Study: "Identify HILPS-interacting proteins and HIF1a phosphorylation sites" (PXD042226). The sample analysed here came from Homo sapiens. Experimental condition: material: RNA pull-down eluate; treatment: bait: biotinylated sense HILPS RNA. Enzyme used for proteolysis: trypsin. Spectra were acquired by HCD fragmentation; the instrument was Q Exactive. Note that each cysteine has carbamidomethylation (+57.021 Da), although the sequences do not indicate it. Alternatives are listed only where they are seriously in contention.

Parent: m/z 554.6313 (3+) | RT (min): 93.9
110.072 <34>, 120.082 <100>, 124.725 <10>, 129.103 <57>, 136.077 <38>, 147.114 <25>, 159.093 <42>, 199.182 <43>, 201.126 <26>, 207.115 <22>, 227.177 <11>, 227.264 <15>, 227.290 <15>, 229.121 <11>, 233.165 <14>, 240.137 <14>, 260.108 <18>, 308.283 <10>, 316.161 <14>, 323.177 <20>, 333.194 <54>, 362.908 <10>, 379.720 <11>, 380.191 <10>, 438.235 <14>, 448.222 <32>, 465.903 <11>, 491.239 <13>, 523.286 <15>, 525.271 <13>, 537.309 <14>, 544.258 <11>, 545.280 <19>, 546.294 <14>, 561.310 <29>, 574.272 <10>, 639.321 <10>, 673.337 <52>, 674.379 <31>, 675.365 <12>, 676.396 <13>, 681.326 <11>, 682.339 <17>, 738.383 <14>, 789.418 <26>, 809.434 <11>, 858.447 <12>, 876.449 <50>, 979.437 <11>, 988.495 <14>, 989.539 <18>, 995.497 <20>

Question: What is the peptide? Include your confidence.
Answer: MQEKGVISDILDWK (90%)

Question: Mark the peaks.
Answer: 129.103 y1-18, 333.194 y2, 673.337 b6, 876.449 y7, 159.093 imm W, 448.222 y3, 561.310 y4, 789.418 y6, 147.114 y1, 260.108 b2, 989.539 y8, 988.495 b9, 858.447 y7-18, 574.272 b5

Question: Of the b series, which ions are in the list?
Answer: b2, b5, b6 and b9.

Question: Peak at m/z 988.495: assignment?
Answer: m/z 988.495 is labelled b9, which refers to the first 9 residues (MQEKGVISD), charge 1+.